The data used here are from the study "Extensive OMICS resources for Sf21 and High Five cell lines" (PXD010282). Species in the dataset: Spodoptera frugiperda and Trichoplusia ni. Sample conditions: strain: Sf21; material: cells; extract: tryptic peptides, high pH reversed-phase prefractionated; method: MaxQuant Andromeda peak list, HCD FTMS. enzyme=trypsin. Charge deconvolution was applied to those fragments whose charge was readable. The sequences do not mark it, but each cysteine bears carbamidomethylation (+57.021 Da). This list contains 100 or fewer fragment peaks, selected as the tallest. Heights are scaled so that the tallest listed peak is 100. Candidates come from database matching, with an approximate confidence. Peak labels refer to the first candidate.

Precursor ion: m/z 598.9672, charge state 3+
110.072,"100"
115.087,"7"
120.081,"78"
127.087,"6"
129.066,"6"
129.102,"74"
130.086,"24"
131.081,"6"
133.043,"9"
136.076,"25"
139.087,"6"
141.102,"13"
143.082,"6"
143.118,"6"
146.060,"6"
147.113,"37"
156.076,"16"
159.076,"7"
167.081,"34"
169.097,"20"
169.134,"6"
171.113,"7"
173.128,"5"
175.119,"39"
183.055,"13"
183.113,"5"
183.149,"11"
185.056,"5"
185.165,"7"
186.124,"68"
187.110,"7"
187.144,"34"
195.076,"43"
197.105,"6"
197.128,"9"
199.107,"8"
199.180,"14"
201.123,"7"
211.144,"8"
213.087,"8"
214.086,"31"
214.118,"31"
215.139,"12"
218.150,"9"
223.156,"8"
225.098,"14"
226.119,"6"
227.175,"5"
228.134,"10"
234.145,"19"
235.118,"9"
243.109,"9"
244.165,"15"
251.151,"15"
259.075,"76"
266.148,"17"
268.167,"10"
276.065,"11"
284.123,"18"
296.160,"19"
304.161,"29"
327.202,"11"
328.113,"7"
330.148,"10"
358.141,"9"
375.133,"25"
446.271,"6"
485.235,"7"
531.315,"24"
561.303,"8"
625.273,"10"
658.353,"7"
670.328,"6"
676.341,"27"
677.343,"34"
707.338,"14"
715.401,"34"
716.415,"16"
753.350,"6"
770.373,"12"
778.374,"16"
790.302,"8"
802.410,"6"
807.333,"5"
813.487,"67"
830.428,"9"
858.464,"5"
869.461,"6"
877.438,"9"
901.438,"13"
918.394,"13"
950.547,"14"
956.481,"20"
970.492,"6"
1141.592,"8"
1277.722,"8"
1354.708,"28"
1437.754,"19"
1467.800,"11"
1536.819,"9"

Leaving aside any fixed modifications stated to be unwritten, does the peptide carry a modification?
Yes - cyclisation to pyroglutamate on the N-terminus and oxidation on M2.

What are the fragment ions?
147.11 [y1 +K]; 234.15 [y2 +S]; 531.32 [y5 +PTV]; 813.49 [y8 +PGK]; 950.55 [y9 +H]; 1277.72 [y12 +DVL]; 1437.75 [y13 +C]; 1536.82 [y14 +V]; 259.08 [b2 +[Gln->pyro-Glu]-QM[Oxidation]]; 358.14 [b3 +V]; 129.10 [y1-18]; 130.09 [y1-17]; 195.08 [b2-64]; 330.15 [a3]; 327.20 [internal KPT]; 375.13 [internal VCD]; 110.07 [imm H]; 133.04 [imm C(cam)]

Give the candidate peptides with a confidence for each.
[Gln->pyro-Glu]-QM[Oxidation]VCDVLHPGKPTVSK
Confidence in the match: 0.99

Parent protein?
Small ribosomal subunit protein eS24 (RpS24, Q962Q6, Spodoptera frugiperda), residues 23 to 38.

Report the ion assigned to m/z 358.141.
m/z 358.141 is assigned as b3, that is, the first 3 residues (QMV), charge 1+.

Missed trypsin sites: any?
No site was missed.

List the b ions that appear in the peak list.
b2 and b3.